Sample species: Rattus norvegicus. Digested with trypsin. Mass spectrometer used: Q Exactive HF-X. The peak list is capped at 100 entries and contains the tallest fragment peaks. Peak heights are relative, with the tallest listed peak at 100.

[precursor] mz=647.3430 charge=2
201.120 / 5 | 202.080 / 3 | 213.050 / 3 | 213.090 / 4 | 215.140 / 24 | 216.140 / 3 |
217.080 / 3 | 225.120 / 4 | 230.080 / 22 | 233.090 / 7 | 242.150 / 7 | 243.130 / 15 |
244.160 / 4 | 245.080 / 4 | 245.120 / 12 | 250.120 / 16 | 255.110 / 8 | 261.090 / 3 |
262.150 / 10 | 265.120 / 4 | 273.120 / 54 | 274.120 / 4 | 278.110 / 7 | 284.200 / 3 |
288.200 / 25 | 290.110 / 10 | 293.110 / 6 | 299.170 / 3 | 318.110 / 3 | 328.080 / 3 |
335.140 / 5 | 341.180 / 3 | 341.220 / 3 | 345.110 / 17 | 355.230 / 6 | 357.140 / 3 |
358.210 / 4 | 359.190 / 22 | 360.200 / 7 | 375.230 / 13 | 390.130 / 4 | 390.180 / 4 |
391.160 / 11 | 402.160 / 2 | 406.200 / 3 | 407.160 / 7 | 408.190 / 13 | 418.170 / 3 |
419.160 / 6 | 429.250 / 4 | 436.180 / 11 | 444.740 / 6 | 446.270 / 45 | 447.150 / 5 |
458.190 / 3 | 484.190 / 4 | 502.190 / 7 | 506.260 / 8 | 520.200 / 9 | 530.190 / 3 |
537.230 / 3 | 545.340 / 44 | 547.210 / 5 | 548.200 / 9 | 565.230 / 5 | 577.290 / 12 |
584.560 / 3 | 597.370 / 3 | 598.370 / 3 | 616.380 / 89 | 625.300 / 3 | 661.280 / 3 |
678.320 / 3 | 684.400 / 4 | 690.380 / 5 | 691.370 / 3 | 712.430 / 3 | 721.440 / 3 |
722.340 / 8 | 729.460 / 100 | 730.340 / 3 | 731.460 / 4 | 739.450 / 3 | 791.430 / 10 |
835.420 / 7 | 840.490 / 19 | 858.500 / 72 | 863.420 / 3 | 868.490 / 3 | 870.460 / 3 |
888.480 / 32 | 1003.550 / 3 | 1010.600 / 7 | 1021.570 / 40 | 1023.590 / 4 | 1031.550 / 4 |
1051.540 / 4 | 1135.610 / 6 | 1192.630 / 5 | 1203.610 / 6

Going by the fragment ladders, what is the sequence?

Precursor at m/z 647.3430 and 2+, hence neutral mass 1292.671 Da.

With water plus a proton (19.018) as the starting point, the y ladder from the C-terminus reads:
y2 262.150: +243.132 = perhaps D + K, or R + S (order unknown)
y3 375.230: +113.080 = L/I
y4 446.270: +71.040 = A
y5 545.340: +99.070 = V
y6 616.380: +71.040 = A
y7 729.460: +113.080 = L/I
y8 858.500: +129.040 = E
y9 1021.570: +163.070 = Y
y10 1135.610: +114.040 = N
y11 1192.630: +57.020 = G
Step from the final y ion to the whole peptide (MH+): 101.05 = T

For the b series, read from the N-terminus and start from a proton (1.007):
b(n) 273.120: +272.113 = a stretch that the mass alone does not identify
b(n) 436.180: +163.060 = Y
b(n) 565.230: +129.050 = E
b(n) 678.320: +113.090 = L/I

So far the sequence reads TGNYELAVAL<gap 243.132>, with masses in place of the unread parts. Any L could be I.

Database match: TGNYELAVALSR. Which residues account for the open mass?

The gap of 243.132 is SR, calculated 243.133.
Whole peptide: calculated 1292.672 Da, measured 1292.671.

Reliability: almost certain, 99%
Fragment matches: {"internal-AVA": 242.150, "a3": 245.120, "b3-H2O": 255.110, "y2": 262.150, "b3": 273.120, "y3-NH3": 358.210, "y3": 375.230, "internal-YEL": 406.200, "a4": 408.190, "b4-H2O": 418.170, "b4-NH3": 419.160, "y4-NH3": 429.250, "b4": 436.180, "y4": 446.270, "a5": 537.230, "y5": 545.340, "b5-H2O": 547.210, "b5-NH3": 548.200, "b5": 565.230, "y6-H2O": 598.370, "y6": 616.380, "b6-NH3": 661.280, "b6": 678.320, "y7-NH3": 712.430, "y7": 729.460, "y8-H2O": 840.490, "y8": 858.500, "y9-H2O": 1003.550, "y9": 1021.570, "y10": 1135.610, "y11": 1192.630}